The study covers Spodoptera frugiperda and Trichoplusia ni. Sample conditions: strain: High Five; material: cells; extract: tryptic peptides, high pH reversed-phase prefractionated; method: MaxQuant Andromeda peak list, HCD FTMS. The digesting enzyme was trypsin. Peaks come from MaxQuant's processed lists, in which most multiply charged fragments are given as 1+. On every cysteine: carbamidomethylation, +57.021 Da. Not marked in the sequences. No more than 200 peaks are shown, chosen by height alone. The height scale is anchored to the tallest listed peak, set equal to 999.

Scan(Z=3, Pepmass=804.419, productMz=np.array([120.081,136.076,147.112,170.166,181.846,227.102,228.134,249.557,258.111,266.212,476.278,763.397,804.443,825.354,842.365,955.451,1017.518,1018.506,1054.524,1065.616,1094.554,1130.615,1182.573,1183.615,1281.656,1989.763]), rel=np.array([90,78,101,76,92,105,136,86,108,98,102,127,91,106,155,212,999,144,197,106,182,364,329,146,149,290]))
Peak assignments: [(120.081, "immonium F"), (147.112, "y1"), (228.134, "int(VQ)"), (476.278, "y4"), (825.354, "b7-NH3"), (842.365, "b7"), (955.451, "b8"), (1017.518, "y10"), (1054.524, "b9"), (1130.615, "y11"), (1182.573, "b10"), (1281.656, "b11")]
Hits: {"(pyro)-QDDFKPQIVQVIGADGQIVTEK": "fairly confident"}
PTMs: cyclisation to pyroglutamate on the N-terminus
Formula: C107H171N27O36
Matched intensity: 63%
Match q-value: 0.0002
Organism: Trichoplusia ni
Residues whose order the peaks leave open: Q1-Q7, G13-I18, V19-E21